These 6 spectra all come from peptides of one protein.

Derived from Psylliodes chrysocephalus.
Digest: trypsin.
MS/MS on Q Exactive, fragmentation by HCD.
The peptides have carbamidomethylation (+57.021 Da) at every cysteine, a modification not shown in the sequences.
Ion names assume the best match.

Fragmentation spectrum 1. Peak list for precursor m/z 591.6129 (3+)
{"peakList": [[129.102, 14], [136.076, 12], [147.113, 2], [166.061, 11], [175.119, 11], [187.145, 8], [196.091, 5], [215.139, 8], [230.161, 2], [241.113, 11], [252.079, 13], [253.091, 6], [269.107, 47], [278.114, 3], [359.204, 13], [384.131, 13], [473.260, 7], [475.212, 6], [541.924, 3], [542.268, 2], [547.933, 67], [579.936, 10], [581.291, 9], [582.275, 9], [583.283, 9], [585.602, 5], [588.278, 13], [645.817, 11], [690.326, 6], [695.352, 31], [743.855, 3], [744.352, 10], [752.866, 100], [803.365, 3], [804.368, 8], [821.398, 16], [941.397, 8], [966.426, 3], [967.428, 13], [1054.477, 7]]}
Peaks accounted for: 175.119: y1 | 230.161: y3^2 | 241.113: a2 | 253.091: internal HD | 269.107: b2 | 359.204: y5^2 | 384.131: b3 | 473.260: y7^2 | 547.933: y13^3 | 581.291: y9^2 | 645.817: y10^2 | 695.352: y11^2 | 743.855: y12-H2O^2 | 744.352: y12-NH3^2 | 752.866: y12^2 | 821.398: y13^2 | 941.397: b8
Likeliest peptide: MHDVESELDEEKRR (prob. 0.99)

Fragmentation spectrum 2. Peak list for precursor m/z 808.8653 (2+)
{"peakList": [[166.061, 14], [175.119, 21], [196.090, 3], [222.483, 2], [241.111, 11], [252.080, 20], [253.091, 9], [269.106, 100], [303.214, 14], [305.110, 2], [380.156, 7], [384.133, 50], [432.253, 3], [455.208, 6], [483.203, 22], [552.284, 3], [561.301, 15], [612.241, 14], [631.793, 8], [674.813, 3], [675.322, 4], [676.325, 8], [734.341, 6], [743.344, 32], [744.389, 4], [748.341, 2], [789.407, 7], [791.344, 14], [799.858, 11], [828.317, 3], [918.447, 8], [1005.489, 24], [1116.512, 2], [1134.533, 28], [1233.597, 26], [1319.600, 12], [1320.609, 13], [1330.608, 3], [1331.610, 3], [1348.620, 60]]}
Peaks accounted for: 175.119: y1 | 241.111: a2 | 253.091: internal HD | 269.106: b2 | 303.214: y2 | 384.133: b3 | 432.253: y3 | 455.208: a4 | 483.203: b4 | 561.301: y4 | 612.241: b5 | 674.813: y11^2 | 676.325: y5 | 734.341: y12-H2O^2 | 743.344: y12^2 | 789.407: y6 | 799.858: precursor-H2O^2 | 828.317: b7 | 918.447: y7 | 1005.489: y8 | 1116.512: y9-H2O | 1134.533: y9 | 1233.597: y10 | 1330.608: y11-H2O | 1331.610: y11-NH3 | 1348.620: y11
Likeliest peptide: MHDVESELDEEKR (prob. 0.99)

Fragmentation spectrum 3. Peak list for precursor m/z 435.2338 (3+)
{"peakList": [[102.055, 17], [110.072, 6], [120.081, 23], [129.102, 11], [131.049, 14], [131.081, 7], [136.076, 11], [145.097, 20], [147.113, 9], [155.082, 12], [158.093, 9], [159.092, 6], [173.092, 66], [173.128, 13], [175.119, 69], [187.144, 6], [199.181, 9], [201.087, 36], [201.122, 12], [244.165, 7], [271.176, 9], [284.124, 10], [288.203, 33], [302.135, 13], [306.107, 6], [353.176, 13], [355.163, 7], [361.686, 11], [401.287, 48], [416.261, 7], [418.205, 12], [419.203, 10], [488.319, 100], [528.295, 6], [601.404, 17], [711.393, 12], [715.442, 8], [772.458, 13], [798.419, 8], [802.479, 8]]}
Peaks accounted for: 102.055: imm(E) | 158.093: y1-NH3 | 173.092: a2 | 173.128: internal LS-CO | 175.119: y1 | 201.087: b2 | 201.122: internal LS | 271.176: y2-NH3 | 284.124: b3-H2O | 288.203: y2 | 302.135: b3 | 355.163: b4-H2O | 401.287: y3 | 488.319: y4 | 601.404: y5 | 715.442: y6 | 802.479: y7
Likeliest peptide: AETAESNLSLIR (prob. 0.99)

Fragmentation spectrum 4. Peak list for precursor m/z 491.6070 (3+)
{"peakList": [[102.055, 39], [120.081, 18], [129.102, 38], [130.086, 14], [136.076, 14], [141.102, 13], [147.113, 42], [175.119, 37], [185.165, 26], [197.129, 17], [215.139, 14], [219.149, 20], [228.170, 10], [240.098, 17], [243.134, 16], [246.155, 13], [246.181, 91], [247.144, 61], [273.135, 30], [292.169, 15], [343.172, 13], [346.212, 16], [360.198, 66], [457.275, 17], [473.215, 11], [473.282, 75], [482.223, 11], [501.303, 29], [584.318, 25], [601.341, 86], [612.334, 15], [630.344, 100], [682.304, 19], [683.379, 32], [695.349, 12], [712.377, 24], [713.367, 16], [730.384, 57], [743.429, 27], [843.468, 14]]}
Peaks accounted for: 102.055: imm(E) | 175.119: y1 | 215.139: internal IE-CO | 243.134: internal IE | 246.155: y2 | 343.172: y3-NH3 | 360.198: y3 | 473.282: y4 | 501.303: b5 | 584.318: y5-NH3 | 601.341: y5 | 612.334: b6-H2O | 630.344: b6 | 712.377: y6-H2O | 730.384: y6 | 743.429: b7 | 843.468: y7
Likeliest peptide: KATSIEIEQLNAR (prob. 0.99)

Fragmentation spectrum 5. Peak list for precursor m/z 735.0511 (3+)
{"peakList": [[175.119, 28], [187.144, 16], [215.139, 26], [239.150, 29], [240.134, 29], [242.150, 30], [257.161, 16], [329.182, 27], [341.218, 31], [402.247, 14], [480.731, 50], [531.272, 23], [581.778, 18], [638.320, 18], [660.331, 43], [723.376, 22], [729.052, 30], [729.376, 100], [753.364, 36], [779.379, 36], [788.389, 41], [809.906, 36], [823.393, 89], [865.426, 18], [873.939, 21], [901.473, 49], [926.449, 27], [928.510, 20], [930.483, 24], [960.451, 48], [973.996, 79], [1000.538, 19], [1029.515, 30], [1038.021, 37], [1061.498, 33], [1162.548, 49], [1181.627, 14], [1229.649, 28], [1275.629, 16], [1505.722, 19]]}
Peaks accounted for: 175.119: y1 | 187.144: internal LT-CO | 215.139: internal LT | 239.150: b2-H2O | 240.134: b2-NH3 | 242.150: internal LQ | 257.161: b2 | 329.182: internal QSL | 402.247: y3 | 480.731: y7^2 | 581.778: y9^2 | 638.320: y10^2 | 660.331: y5 | 729.052: precursor-H2O^3 | 729.376: precursor-NH3^3 | 753.364: y12^2 | 809.906: y13^2 | 823.393: y6 | 865.426: y14-NH3^2 | 873.939: y14^2 | 928.510: b8 | 930.483: y15^2 | 960.451: y7 | 973.996: y16^2 | 1029.515: y17-NH3^2 | 1038.021: y17^2 | 1061.498: y8 | 1162.548: y9 | 1275.629: y10 | 1505.722: y12
Likeliest peptide: KQSLQLTEITTHYEEVQR (prob. 0.99)

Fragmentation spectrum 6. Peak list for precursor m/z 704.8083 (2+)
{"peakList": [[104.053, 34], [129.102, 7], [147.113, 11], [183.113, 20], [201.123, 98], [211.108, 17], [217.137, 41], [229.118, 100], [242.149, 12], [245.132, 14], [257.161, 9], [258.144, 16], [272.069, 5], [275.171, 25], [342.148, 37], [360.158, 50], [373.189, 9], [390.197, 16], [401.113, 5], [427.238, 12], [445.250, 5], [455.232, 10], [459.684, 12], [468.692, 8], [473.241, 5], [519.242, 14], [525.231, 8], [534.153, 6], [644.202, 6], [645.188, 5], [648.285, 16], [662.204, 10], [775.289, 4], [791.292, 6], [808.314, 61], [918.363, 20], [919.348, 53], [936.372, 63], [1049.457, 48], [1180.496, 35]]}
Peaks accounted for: 104.053: imm(M) | 129.102: y1-H2O | 147.113: y1 | 201.123: a2 | 211.108: b2-H2O | 217.137: internal MI-CO | 229.118: b2 | 242.149: internal IQ | 245.132: internal MI | 257.161: y2-H2O | 258.144: y2-NH3 | 275.171: y2 | 342.148: b3-H2O | 360.158: b3 | 373.189: internal MIQ | 390.197: y3 | 445.250: a4 | 455.232: b4-H2O | 459.684: y7-H2O^2 | 468.692: y7^2 | 473.241: b4 | 519.242: y4 | 525.231: y8^2 | 534.153: internal CEED | 648.285: y5 | 791.292: y6-NH3 | 808.314: y6 | 918.363: y7-H2O | 919.348: y7-NH3 | 936.372: y7 | 1049.457: y8 | 1180.496: y9
Likeliest peptide: EVMIQCEEDQK (prob. 0.99)

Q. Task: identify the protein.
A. Paramyosin (PSYICH_LOCUS13448, A0A9P0GES1).

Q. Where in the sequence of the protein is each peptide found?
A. KATSIEIEQLNAR (516-528), KQSLQLTEITTHYEEVQR (574-591), MHDVESELDEEKR (748-760), MHDVESELDEEKRR (748-761), EVMIQCEEDQK (778-788), AETAESNLSLIR (839-850).

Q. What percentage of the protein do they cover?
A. The peptides cover 68 of the 878 residues, i.e. 8%.